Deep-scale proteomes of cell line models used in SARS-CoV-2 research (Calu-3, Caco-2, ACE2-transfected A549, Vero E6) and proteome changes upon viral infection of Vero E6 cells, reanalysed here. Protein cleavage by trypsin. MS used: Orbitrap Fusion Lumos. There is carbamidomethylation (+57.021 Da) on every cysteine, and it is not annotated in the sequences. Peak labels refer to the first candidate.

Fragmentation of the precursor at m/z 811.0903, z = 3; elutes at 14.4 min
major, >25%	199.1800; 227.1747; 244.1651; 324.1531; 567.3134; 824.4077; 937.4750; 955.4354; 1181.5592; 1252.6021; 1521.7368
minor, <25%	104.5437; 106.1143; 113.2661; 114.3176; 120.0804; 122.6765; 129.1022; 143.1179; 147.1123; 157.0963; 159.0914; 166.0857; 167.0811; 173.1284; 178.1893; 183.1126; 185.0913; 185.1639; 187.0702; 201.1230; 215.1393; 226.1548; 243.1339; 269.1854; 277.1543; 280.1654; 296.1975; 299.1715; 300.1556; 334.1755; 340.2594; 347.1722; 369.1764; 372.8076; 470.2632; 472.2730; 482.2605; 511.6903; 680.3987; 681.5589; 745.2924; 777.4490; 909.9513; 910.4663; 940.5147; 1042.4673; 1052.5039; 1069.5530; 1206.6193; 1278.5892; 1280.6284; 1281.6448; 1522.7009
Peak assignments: 147.11: y1, 244.17: y2, 470.26: y4, 567.31: y5, 680.40: y6, 777.45: y7, 940.51: y8, 1069.55: y9, 1206.62: y10, 1521.74: y13, 909.95: y16^2, 201.12: b2, 129.10: y1-H2O, 226.15: y2-H2O, 183.11: b2-H2O, 296.20: b3-H2O, 482.26: b5-H2O, 173.13: a2, 300.16: int LEG, 324.15: int PPE, 745.29: int PSMHEY
Putative peptide: LSLEGLPSLPSMHEYPLPPEPK
Est. probability: 99%
Modifications: none
Theoretical neutral mass: 2430.2505 Da
Bond coverage: 12 of 21
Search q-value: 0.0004
Neutral mass: 2430.249 Da
Order taken from the database: L1-S2, L3-L6, P7-L9, P10-M12, P19-E20
Likely co-fragmented peptide: IILVEDLPNQFYR [z=2] - 227.17: b2, 340.26: b3, 824.41: y6, 1181.56: y9, 1280.63: y10